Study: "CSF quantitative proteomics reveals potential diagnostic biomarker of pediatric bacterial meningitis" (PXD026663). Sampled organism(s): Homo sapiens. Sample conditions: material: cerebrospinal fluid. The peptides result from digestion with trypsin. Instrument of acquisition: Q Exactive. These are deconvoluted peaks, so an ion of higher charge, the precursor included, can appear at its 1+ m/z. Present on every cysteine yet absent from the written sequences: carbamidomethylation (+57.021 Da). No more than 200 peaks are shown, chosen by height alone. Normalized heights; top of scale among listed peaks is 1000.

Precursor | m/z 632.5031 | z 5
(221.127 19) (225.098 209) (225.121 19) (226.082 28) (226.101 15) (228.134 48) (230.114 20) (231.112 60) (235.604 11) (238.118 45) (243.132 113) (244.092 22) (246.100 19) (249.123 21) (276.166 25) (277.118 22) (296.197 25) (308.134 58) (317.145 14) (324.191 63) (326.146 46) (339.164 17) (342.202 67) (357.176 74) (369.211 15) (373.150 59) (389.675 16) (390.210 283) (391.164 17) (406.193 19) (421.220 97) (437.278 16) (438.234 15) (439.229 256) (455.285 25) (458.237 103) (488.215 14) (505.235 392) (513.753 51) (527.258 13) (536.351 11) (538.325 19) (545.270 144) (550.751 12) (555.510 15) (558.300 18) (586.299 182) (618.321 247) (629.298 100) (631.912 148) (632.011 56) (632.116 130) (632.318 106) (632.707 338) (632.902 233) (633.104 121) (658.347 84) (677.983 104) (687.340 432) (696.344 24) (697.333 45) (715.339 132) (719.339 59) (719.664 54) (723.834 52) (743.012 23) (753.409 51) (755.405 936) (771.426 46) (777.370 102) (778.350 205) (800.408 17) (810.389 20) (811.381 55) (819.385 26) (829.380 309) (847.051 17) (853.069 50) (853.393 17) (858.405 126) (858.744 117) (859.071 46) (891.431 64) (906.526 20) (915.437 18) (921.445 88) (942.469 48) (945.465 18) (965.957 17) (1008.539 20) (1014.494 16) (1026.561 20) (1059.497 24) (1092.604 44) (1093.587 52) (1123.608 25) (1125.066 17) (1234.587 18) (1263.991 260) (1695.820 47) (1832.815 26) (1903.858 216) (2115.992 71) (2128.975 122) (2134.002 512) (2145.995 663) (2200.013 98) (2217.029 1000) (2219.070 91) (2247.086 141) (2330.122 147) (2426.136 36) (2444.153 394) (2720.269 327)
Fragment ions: 276.166 = y2 +TR | 390.210 = y3 +N | 505.235 = y4 +D | 618.321 = y5 +L | 778.350 = y6 +C | 389.675 = y6++ | 891.431 = y7 +L | 1695.820 = y13 | 1832.815 = y14 +D[+21.9819] | 1903.858 = y15 +A | 677.983 = y16+++ +K | 2145.995 = y17 +N | 2217.029 = y18 +A | 2330.122 = y19 +L | 777.370 = y19+++ | 2444.153 = y20 +N | 858.405 = y21+++ +E | 2720.269 = y22 +F | 225.098 = b2 +HS | 326.146 = b3 +T | 439.229 = b4 +I | 586.299 = b5 +F | 715.339 = b6 +E | 829.380 = b7 +N | 942.469 = b8 +L | 810.389 = b14++ | 488.215 = y4-NH3 | 2128.975 = y17-NH3 | 2200.013 = y18-NH3 | 2426.136 = y20-H2O | 308.134 = b3-H2O | 421.220 = b4-H2O | 697.333 = b6-H2O | 811.381 = b7-H2O | 406.193 = b7-H2O++ | 723.834 = b13-NH3++ | 558.300 = a5 | 687.340 = a6 | 226.082 = internal EN-H2O | 228.134 = internal NL | 243.132 = internal EL | 244.092 = internal EN | 249.123 = internal FE-CO | 277.118 = internal FE | 339.164 = internal ENL-H2O | 357.176 = internal ENL | 226.101 = b2 M+1 | 858.744 = y21+++ M+1 | 859.071 = y21+++ M+2
Rank 1: HSTIFENLANKADRDQYELLCLDNTR and a sodium ion in place of a proton (+21.982 Da), position not fixed by the fragments
ID confidence: 0.90
Species: Homo sapiens; Precursor neutral mass: 3157.479 Da